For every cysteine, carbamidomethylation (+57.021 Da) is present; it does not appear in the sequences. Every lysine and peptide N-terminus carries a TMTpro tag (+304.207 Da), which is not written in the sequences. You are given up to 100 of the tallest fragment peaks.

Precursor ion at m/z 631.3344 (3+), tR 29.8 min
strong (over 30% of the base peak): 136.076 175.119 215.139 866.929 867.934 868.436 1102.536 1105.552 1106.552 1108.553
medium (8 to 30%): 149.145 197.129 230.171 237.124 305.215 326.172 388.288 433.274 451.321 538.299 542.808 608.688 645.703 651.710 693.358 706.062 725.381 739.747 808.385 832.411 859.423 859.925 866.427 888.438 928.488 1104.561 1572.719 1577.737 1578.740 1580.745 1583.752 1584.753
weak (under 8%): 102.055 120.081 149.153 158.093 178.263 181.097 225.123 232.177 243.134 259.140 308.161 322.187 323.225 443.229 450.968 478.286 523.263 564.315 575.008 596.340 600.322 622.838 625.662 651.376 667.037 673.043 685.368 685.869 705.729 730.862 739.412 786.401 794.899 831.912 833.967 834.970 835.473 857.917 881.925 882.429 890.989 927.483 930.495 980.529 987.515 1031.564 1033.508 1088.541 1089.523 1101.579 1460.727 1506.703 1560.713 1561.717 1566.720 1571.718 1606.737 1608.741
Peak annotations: 175.12 y1, 322.19 y2, 523.26 y4, 478.29 y5++, 542.81 y6++, 600.32 y7++, 433.27 b1, 564.32 b2, 693.36 b3, 808.39 b4, 685.37 b6++, 158.09 y1-NH3, 625.66 prec-NH3+++, 102.06 imm(E), 120.08 imm(F), 305.22 intact tag, 685.87 b6++ iso1
Peptide call: QMEDEKNSFR
Reliability: 90%
Competing matches: none
Modifications: only the fixed ones
Theoretical neutral mass: 1890.9755 Da
Bonds covered: 8 of 9
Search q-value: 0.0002
Observed mass: 1890.981 Da

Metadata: Derived from Mus musculus. Sample details: material: heart. Proteins were digested with trypsin. The spectra come from Orbitrap Fusion Lumos, and fragmentation was by HCD.